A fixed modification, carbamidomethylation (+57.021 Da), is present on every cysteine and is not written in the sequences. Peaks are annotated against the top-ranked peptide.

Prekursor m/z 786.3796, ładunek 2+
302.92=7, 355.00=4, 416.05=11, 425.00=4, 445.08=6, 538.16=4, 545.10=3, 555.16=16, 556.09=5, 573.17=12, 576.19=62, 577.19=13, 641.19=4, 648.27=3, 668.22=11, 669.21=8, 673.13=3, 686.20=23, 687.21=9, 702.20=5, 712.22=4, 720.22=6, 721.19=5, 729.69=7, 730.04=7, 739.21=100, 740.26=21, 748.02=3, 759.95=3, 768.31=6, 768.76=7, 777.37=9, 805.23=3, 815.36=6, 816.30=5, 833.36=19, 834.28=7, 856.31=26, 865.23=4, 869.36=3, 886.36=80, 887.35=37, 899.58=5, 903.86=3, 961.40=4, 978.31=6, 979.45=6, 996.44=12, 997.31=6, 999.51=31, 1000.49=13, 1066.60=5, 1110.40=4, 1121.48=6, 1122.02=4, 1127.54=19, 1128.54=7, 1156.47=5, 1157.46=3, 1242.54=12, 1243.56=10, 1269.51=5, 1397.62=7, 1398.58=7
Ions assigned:
y3 +LQR: 416.05
y4 +C: 576.19
y5 +Y: 739.21
y6 +F: 886.36
y7 +L: 999.51
y8 +Q: 1127.54
y9 +D: 1242.54
b4: 445.08
b5 +Q: 573.17
b6 +L: 686.20
b7 +F: 833.36
b8 +Y: 996.44
b9 +C: 1156.47
b10 +L: 1269.51
b11 +Q: 1397.62
y6-NH3: 869.36
y8-NH3: 1110.40
b5-H2O: 555.16
b6-H2O: 668.22
b7-H2O: 815.36
b8-H2O: 978.31
b8-NH3: 979.45
precursor-H2O^2: 777.37
y4 M+1: 577.19
b6 M+1: 687.21
y5 M+1: 740.26
b7 M+1: 834.28
y6 M+1: 887.35
b8 M+1: 997.31
y7 M+1: 1000.49
b9 M+1: 1157.46
y9 M+1: 1243.56
b11 M+1: 1398.58
Call: ISEDQLFYCLQR, probability 99%
Modified residues: only the fixed ones
Formula: C69H106N18O22S
Monoisotopic mass: 1570.7450 Da
Error: -0.2 ppm
Share of listed intensity explained: 78%
Residues the ladder does not order: I1-E3

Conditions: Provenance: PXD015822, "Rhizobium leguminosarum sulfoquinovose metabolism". The sample derives from Rhizobium cf. leguminosarum. Whole-cell lysates in SDS buffer, acetone precipitation, urea/thiourea resuspension, TCEP reduction, chloroacetamide alkylation, overnight trypsin digestion, C18 StageTip cleanup; label-free DDA on LTQ Orbitrap Elite. Experimental condition: material: whole cell lysate; treatment: sulfoquinovose. Digestion of the proteins employed trypsin. The fragmentation method was CID, and the measurements were made on LTQ Orbitrap Elite. Fragment tolerance: 0.5 m/z.